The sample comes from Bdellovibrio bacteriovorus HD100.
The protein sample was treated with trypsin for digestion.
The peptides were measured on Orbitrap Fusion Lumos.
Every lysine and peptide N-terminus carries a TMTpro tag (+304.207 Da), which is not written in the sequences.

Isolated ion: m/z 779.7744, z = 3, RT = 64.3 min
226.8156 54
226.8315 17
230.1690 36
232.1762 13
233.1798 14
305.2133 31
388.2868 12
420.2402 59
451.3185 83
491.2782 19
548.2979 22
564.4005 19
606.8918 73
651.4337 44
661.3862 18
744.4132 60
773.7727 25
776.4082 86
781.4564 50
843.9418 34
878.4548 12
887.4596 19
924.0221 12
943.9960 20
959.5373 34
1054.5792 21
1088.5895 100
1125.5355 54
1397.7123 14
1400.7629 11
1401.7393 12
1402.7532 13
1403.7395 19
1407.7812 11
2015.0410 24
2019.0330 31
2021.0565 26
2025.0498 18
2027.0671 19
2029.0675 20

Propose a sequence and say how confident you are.
1. DAGIDSFDKESIK (99%)

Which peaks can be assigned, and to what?
305.2133 whole tag
420.2402 b1
451.3185 y1
491.2782 b2
548.2979 b3
564.4005 y2
606.8918 y5^2
651.4337 y3
661.3862 b4
773.7727 p-H2O^3
776.4082 b5
781.4564 y8^2
843.9418 b10^2
878.4548 b11-H2O^2
887.4596 b11^2
924.0221 y11^2
943.9960 b12^2
959.5373 y12^2
1125.5355 b8

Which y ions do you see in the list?
y1, y2, y3, y5, y8, y11 and y12.

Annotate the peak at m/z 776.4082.
m/z 776.4082 is assigned as b5, that is, the first 5 residues (DAGID), charge 1+.